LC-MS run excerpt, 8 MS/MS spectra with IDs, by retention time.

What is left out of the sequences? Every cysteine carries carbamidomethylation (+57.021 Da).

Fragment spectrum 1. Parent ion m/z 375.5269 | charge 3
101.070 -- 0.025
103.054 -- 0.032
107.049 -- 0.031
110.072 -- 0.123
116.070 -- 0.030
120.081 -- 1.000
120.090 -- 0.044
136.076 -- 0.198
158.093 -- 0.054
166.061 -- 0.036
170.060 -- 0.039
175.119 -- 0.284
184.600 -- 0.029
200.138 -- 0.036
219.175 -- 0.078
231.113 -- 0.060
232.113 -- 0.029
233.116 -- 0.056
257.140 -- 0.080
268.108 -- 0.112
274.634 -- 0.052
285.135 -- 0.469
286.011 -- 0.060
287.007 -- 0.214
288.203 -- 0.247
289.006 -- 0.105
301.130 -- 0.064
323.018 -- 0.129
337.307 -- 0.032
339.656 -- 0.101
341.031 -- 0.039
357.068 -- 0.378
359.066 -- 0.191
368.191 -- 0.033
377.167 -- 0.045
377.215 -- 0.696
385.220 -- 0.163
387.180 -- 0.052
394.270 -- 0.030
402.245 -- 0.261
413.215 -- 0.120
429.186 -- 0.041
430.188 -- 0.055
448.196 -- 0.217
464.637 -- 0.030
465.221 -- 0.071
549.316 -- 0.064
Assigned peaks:
* 175.12 = y1
* 288.20 = y2
* 402.25 = y3
* 549.32 = y4
* 285.14 = b2
* 448.20 = b3
* 158.09 = y1-17
* 385.22 = y3-17
* 430.19 = b3-18
* 257.14 = a2
* 301.13 = int. HY
* 429.19 = int. HYQ
* 101.07 = imm. Q
* 110.07 = imm. H
* 120.08 = imm. F
* 136.08 = imm. Y
Peptide: FHYQFNLR
How sure: 0.99
PTMs: none
Intensity explained: 53%
Neutral mass: 1123.559 Da
Residues whose order the peaks leave open: F1-H2

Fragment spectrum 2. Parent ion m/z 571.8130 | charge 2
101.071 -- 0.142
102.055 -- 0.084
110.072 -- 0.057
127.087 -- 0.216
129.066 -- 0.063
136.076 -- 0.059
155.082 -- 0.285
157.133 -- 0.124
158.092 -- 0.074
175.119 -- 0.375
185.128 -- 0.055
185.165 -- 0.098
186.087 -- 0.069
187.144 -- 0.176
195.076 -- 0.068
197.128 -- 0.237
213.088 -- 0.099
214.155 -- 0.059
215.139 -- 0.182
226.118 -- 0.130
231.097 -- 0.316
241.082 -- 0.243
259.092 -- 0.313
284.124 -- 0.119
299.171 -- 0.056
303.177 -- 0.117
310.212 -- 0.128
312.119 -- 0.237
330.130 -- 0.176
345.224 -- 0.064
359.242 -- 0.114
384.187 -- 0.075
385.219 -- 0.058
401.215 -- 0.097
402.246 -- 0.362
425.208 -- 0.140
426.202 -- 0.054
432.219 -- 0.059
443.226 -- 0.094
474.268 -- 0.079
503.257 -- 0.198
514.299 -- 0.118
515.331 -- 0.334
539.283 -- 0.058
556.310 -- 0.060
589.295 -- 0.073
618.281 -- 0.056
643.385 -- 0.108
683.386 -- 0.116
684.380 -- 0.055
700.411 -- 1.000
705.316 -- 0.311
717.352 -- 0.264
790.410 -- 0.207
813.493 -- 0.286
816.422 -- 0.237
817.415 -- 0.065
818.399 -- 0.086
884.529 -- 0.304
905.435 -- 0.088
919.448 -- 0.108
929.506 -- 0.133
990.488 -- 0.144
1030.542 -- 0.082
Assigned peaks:
* 175.12 = y1
* 345.22 = y3
* 402.25 = y4
* 515.33 = y5
* 643.39 = y6
* 700.41 = y7
* 813.49 = y8
* 884.53 = y9
* 259.09 = b2
* 330.13 = b3
* 158.09 = y1-17
* 385.22 = y4-17
* 683.39 = y7-17
* 241.08 = b2-18
* 312.12 = b3-18
* 425.21 = b4-18
* 102.06 = a1
* 231.10 = a2
* 157.13 = int. AL-28
* 185.13 = int. AL
* 186.09 = int. GQ
* 299.17 = int. LGQ
* 101.07 = imm. Q
Peptide: EEALGQLGGLR
How sure: 0.99
PTMs: none
Intensity explained: 50%
Source protein: Flagellar associated protein (CHLRE_05g245701v5, A0A2K3DS96)
Residues: 759-769
Protein's organism: Chlamydomonas reinhardtii
Neutral mass: 1141.611 Da
Residues whose order the peaks leave open: G9-L10

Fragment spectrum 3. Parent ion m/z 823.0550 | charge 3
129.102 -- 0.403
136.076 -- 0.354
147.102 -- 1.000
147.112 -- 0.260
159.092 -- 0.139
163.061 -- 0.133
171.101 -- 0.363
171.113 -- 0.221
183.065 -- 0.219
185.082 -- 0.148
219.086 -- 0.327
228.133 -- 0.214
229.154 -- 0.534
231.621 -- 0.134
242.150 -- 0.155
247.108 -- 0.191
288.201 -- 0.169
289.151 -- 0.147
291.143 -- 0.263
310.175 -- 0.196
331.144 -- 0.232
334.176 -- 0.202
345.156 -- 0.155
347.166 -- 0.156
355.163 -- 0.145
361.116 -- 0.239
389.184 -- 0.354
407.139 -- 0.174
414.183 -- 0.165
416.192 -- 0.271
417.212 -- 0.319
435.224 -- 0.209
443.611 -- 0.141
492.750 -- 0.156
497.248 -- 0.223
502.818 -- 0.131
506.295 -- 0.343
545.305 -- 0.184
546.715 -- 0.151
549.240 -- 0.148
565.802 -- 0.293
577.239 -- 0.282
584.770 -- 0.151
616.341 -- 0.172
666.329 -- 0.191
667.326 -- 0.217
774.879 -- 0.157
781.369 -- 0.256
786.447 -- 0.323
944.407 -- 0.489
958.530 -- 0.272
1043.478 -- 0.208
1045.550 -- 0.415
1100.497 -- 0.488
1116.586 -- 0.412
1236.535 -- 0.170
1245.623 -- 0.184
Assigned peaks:
* 147.11 = y1
* 310.18 = y2
* 506.30 = y4
* 666.33 = y5
* 781.37 = y6
* 944.41 = y7
* 1043.48 = y8
* 1100.50 = y9
* 129.10 = y1-18
* 1236.54 = b13-18
* 136.08 = imm. Y
Peptide: KPEQPAEGDASGSIGVYDCPVYK
How sure: 0.90
PTMs: only the fixed ones
Intensity explained: 23%
Source protein: Uncharacterized protein (CHLRE_09g392282v5, A0A2K3DE97)
Residues: 4098-4120
Protein's organism: Chlamydomonas reinhardtii
Neutral mass: 2466.143 Da
Residues whose order the peaks leave open: K1-I14, P20-V21

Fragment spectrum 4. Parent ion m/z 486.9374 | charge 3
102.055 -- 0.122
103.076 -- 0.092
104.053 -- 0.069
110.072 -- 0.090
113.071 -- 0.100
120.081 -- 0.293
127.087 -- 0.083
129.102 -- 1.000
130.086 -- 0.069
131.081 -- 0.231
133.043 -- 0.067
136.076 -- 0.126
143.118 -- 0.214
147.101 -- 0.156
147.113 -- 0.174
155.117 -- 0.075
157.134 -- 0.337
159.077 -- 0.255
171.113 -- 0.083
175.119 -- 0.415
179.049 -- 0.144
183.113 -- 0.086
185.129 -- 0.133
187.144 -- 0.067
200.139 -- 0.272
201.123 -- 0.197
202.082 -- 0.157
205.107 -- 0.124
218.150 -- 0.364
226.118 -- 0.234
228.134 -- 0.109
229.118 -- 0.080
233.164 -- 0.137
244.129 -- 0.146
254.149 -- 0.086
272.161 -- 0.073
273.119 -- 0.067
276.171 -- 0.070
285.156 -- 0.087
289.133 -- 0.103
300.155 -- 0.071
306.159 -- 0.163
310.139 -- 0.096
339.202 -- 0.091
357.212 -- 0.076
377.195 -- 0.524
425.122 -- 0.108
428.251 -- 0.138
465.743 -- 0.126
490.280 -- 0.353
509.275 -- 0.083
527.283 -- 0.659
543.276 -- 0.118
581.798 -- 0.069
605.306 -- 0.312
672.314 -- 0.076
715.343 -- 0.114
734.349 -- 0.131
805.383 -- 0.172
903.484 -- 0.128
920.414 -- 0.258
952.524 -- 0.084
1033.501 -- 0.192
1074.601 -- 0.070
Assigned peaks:
* 147.11 = y1
* 218.15 = y2
* 527.28 = y5
* 159.08 = b2
* 273.12 = b3
* 129.10 = y1-18
* 130.09 = y1-17
* 200.14 = y2-18
* 201.12 = y2-17
* 509.28 = y5-18
* 131.08 = a2
* 254.15 = int. GIT-18
* 272.16 = int. GIT
* 285.16 = int. NIG
* 310.14 = int. PPD
* 120.08 = imm. F
Peptide: ASNIGITFKPPDAK
How sure: 0.90
PTMs: none
Intensity explained: 36%
Source protein: Uncharacterized protein (CHLRE_01g025400v5, A0A2K3E6E5)
Residues: 4873-4886
Protein's organism: Chlamydomonas reinhardtii
Neutral mass: 1457.790 Da
Residues whose order the peaks leave open: A1-S2, I4-K9, P10-D12
Likely co-fragmented peptide: LADKLDAEDLAMR (3+), giving y1 175.12, b2 185.13, b3 300.16, y2 306.16, y3 377.20, b4 428.25, y4 490.28, y5 605.31, y6 734.35, y7 805.38, y8 920.41, y9 1033.50

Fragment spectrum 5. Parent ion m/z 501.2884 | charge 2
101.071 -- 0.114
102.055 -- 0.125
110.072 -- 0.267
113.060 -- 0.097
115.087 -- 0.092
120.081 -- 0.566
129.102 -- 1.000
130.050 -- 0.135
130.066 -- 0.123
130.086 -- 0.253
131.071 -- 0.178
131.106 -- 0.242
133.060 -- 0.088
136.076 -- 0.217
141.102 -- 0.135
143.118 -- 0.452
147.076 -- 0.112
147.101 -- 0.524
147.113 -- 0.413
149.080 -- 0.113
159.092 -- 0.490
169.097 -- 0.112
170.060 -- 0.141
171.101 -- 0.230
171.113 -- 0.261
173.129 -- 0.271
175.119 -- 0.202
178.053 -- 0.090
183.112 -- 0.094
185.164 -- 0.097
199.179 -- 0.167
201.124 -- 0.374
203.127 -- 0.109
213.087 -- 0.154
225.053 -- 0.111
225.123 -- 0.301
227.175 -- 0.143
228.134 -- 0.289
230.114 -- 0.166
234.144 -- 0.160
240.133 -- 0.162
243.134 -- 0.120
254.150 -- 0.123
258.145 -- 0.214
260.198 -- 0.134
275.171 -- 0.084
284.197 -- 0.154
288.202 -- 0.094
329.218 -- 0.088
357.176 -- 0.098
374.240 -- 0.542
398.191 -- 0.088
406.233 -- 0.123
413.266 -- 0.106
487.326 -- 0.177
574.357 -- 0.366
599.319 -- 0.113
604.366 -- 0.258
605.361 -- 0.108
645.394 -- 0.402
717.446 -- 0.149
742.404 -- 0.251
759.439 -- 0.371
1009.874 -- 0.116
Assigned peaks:
* 147.11 = y1
* 260.20 = y2
* 374.24 = y4
* 487.33 = y5
* 574.36 = y6
* 645.39 = y7
* 759.44 = y8
* 130.05 = b1
* 243.13 = b2
* 357.18 = b3
* 129.10 = y1-18
* 130.09 = y1-17
* 742.40 = y8-17
* 225.12 = b2-18
* 102.06 = a1
* 228.13 = int. LGG
* 240.13 = int. SLG-18
* 258.15 = int. SLG
Peptide: [Acetyl]-SLNASLGGLK
How sure: 0.99
PTMs: acetylation on the N-terminus
Intensity explained: 39%
Source protein: Protein kinase domain-containing protein (CHLRE_08g384900v5, A0A2K3DIA9)
Residues: 2-11
Protein's organism: Chlamydomonas reinhardtii
Neutral mass: 1000.562 Da
Residues whose order the peaks leave open: none

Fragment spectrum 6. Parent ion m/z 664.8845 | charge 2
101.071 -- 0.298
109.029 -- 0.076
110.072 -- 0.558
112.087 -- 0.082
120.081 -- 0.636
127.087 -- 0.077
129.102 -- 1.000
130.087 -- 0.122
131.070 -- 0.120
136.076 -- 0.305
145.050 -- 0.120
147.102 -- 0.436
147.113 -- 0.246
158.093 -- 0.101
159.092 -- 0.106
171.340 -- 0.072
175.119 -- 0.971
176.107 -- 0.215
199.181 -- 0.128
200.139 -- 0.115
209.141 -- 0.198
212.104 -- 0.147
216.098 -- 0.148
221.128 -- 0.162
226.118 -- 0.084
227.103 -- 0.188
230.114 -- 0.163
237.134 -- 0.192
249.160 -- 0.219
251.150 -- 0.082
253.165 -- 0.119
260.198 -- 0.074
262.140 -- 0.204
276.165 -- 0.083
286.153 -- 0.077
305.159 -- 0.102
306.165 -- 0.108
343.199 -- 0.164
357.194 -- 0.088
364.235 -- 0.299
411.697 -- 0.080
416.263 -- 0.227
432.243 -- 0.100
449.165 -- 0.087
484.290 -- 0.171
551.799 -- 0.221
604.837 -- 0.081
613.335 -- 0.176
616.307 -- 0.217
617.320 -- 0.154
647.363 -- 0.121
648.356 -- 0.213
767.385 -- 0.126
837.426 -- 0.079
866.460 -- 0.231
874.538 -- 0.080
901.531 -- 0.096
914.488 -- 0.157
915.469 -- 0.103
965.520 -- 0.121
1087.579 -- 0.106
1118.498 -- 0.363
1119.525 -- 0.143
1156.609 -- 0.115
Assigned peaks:
* 147.11 = y1
* 262.14 = y2
* 432.24 = y4
* 767.39 = y7
* 866.46 = y8
* 965.52 = y9
* 551.80 = y10^2
* 364.24 = b3
* 129.10 = y1-18
* 130.09 = y1-17
* 199.18 = a2
* 110.07 = imm. H
* 120.08 = imm. F
Peptide: LLHVVSTFGLDK
How sure: 0.99
PTMs: none
Intensity explained: 33%
Source protein: Heterokaryon incompatibility domain-containing protein (CHLRE_05g245500v5, A0A2K3DS71)
Residues: 2064-2075
Protein's organism: Chlamydomonas reinhardtii
Neutral mass: 1327.754 Da
Residues whose order the peaks leave open: S6-F8, G9-L10

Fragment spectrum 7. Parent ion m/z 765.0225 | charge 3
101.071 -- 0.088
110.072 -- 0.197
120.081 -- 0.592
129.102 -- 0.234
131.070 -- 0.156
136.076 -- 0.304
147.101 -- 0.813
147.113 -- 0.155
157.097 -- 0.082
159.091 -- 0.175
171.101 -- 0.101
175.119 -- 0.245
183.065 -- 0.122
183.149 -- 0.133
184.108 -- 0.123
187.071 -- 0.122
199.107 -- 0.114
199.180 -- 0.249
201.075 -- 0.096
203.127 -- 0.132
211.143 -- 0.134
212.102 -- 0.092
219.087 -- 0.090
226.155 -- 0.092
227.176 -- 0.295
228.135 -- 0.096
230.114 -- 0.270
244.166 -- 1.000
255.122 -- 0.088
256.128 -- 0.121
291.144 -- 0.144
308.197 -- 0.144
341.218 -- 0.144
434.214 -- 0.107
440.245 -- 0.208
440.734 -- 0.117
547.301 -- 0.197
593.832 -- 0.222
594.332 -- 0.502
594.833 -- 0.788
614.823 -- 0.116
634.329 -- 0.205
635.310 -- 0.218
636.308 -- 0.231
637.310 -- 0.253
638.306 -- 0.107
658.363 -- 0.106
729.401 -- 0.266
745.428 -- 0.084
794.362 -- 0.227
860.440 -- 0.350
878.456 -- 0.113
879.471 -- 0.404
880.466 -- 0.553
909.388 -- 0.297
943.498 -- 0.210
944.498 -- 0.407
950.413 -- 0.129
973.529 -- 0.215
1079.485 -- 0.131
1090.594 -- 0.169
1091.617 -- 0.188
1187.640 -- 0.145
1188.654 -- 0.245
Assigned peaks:
* 175.12 = y1
* 547.30 = y4
* 634.33 = y5
* 794.36 = y6
* 909.39 = y7
* 1079.49 = y9
* 187.07 = b2
* 950.41 = b10-18
* 101.07 = imm. Q
* 110.07 = imm. H
* 120.08 = imm. F
* 136.08 = imm. Y
Peptide: EGGYQPHAGAVFGLDCSPFQR
How sure: 0.90
PTMs: only the fixed ones
Intensity explained: 19%
Source protein: FAP133 (DIC5, H6UI23)
Residues: 396-416
Protein's organism: Chlamydomonas reinhardtii
Neutral mass: 2292.046 Da
Residues whose order the peaks leave open: E1-G2, G3-F12, G13-L14, P18-Q20

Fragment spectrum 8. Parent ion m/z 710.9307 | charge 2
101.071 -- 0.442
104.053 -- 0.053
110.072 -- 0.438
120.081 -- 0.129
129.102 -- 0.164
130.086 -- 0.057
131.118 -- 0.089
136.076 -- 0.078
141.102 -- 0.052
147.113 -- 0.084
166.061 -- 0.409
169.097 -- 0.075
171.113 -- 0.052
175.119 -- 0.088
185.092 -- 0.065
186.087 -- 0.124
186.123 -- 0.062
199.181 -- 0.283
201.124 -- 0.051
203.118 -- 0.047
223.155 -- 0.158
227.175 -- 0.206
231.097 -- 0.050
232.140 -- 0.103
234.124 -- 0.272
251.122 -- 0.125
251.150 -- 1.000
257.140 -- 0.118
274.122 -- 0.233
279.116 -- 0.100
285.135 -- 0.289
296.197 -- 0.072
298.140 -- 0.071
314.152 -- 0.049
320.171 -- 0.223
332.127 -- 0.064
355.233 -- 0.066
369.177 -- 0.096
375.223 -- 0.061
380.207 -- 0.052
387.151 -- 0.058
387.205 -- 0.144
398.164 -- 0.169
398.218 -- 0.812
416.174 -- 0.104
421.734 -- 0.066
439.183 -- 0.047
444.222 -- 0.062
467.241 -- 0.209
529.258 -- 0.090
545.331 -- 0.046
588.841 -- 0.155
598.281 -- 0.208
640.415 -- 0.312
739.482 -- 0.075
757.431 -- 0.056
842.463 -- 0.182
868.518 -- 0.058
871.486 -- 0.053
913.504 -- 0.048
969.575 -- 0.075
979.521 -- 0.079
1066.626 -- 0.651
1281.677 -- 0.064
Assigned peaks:
* 175.12 = y1
* 640.42 = y6
* 739.48 = y7
* 868.52 = y8
* 969.58 = y9
* 1066.63 = y10
* 227.18 = b2
* 355.23 = b3
* 588.84 = y11-18^2
* 199.18 = a2
* 101.07 = imm. Q
Peptide: LLQPTEVPLAALR
How sure: 0.99
PTMs: none
Intensity explained: 24%
Source protein: Nephrocystin 3-like N-terminal domain-containing protein (CHLRE_03g159350v5, A0A2K3DW96)
Residues: 791-803
Protein's organism: Chlamydomonas reinhardtii
Neutral mass: 1419.847 Da
Residues whose order the peaks leave open: P8-L12

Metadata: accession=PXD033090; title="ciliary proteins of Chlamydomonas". Organism of origin: Chlamydomonas reinhardtii. Sample conditions: strain: 21gr (CC-1690, mt+); genotype: wild type; material: cilia. Digestion was done with trypsin. The measurements used Q Exactive HF as the mass spectrometer and HCD for fragmentation.